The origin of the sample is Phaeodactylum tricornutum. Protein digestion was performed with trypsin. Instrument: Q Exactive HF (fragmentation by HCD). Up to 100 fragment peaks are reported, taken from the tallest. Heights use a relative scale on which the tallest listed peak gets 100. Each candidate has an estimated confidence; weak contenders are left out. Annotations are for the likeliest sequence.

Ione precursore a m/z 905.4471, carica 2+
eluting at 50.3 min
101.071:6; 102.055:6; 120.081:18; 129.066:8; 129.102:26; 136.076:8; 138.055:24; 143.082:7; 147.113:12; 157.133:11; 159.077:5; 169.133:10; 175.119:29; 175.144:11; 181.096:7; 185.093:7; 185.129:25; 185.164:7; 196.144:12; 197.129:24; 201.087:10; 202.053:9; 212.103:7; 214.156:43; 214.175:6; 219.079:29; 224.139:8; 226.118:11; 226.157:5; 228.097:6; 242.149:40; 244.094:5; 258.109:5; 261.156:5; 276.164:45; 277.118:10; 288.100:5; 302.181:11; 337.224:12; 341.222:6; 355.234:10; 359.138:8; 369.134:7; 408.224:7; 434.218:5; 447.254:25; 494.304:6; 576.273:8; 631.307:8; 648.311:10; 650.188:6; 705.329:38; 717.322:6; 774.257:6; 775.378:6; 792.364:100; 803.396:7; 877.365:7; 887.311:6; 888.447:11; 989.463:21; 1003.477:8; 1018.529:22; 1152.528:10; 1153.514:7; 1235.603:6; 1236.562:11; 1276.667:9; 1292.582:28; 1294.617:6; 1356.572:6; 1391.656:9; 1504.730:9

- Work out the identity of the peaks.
  175.119 y1, 276.164 y2, 576.273 y5, 803.396 y7, 989.463 y9, 1152.528 y10, 1356.572 y12, 242.149 b2, 355.234 b3, 1292.582 y12-CH4SO, 1391.656 y13-CH4SO, 1504.730 y14-CH4SO, 224.139 b2-H2O, 337.224 b3-H2O, 101.071 a1, 214.156 a2, 102.055 Imm-E, 136.076 Imm-Y

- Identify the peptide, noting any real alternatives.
  QILVGM[Oxidation]YGEQVANDTR
Reliability: 99%

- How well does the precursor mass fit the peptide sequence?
  The calculated m/z comes out at 905.4436, for an error of +3.8 ppm.